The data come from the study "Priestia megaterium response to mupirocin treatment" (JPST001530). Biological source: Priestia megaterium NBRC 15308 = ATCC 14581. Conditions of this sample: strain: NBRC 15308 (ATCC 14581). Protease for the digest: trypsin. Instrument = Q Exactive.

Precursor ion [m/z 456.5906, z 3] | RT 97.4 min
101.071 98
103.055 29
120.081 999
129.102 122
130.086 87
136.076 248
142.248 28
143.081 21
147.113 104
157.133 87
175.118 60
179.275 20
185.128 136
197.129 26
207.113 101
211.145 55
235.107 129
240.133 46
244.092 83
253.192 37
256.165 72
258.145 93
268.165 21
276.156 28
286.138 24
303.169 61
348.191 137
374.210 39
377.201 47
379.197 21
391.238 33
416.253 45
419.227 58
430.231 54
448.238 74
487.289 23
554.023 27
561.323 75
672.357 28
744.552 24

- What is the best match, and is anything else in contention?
  YALALFQLATEK
Conf.: 0.99

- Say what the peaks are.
  120.081 → immonium F
136.076 → immonium Y
348.191 → b3+
185.128 → int AL
235.107 → b2+
129.102 → y1-H2O+
147.113 → y1+
207.113 → a2+
101.071 → immonium Q
258.145 → y2-H2O+
130.086 → y1-NH3+
157.133 → int AL-CO
561.323 → y5+
448.238 → y4+
256.165 → int ALA
419.227 → b4+
430.231 → y4-H2O+
377.201 → y3+
672.357 → y6-NH3+
276.156 → y2+